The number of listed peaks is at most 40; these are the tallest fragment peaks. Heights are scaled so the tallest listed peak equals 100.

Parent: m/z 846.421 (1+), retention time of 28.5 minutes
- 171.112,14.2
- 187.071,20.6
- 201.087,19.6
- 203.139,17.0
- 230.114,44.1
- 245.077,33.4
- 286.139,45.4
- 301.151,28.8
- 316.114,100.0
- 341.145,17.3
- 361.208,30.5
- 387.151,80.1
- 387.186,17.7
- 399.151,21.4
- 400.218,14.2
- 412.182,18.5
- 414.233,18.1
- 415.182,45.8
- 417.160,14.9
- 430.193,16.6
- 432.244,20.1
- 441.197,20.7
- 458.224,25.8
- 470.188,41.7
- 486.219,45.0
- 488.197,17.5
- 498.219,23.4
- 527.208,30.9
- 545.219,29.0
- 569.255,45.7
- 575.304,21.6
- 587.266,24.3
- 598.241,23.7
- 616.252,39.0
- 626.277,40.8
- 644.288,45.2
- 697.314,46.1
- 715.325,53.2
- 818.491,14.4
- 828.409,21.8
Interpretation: VADEATGAL
Chance of being right: 99%
Formula: C35H59N9O15; Share of listed intensity explained: 72%; Bond coverage: 7 of 8; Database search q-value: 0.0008
Peak labels: 316.114 ADE internal, 387.151 ADEA internal, 715.325 b8, 697.314 b8-H2O, 415.182 b4, 569.255 b6-H2O, 286.139 b3, 644.288 b7, 486.219 b5, 230.114 ATG internal, 626.277 b7-H2O, 245.077 DE internal, 361.208 y4, 301.151 ATGA internal, 458.224 a5, 587.266 b6, 828.409 p-H2O, 187.071 AD internal, 432.244 y5, 201.087 EA internal, 414.233 y5-H2O, 387.186 a4, 203.139 y2, 417.160 DEAT internal, 171.112 b2

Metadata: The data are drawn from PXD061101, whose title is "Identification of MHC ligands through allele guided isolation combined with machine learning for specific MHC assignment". Biological source: Homo sapiens. Sample details: strain: LP-1; material: cell line MHC class I immunopeptides; extract: sequential acetonitrile elution (mix). The experiment did not involve protease digestion of the sample. The peptide ions were fragmented by HCD; the mass spectrometer was Q Exactive.